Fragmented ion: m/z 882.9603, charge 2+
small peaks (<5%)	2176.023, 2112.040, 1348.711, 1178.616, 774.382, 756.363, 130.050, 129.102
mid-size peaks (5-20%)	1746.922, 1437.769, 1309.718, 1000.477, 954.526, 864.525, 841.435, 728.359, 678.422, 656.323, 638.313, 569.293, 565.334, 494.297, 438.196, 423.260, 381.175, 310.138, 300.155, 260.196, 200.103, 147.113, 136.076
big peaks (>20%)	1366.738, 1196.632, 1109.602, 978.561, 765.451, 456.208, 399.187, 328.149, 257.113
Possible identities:
- [Formyl]-VEAAGLSMNVSLAAYLK: probable
Modifications: formylation on the N-terminus; Elemental formula: C78H129N19O25S; Calculated mass: 1763.9128 Da; Error: -3.8 ppm; Backbone bonds with an ion: 15 of 16; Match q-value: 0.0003; Stretches of unproven order: V1-E2
Ions assigned: 328.149 = b(3) | 456.208 = b(5) | 1196.632 = y(11) | 399.187 = b(4) | 257.113 = b(2) | 1366.738 = y(13) | 1109.602 = y(10) | 765.451 = y(7) | 978.561 = y(9) | 494.297 = y(4) | 423.260 = y(3) | 569.293 = b(6) | 565.334 = y(5) | 1309.718 = y(12) | 1437.769 = y(14) | 638.313 = b(7)-H2O | 381.175 = b(4)-H2O | 260.196 = y(2) | 1000.477 = b(10) | 310.138 = b(3)-H2O | 300.155 = a(3) | 656.323 = b(7) | 147.113 = y(1) | 678.422 = y(6) | 864.525 = y(8) | 438.196 = b(5)-H2O | 200.103 = internal AAG | 136.076 = immonium Y | 1178.616 = y(11)-H2O | 129.102 = y(1)-H2O

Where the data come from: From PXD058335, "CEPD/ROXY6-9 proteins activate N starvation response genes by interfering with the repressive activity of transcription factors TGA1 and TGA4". The sample is from Arabidopsis thaliana. Recorded for this sample: strain: Col-0; material: root; treatment: biotin 150 µM, 1 h; extract: streptavidin pull-down of biotinylated proteins. Digestion of the proteins employed trypsin. Run on Q Exactive HF. Charge deconvolution was applied to those fragments whose charge was readable.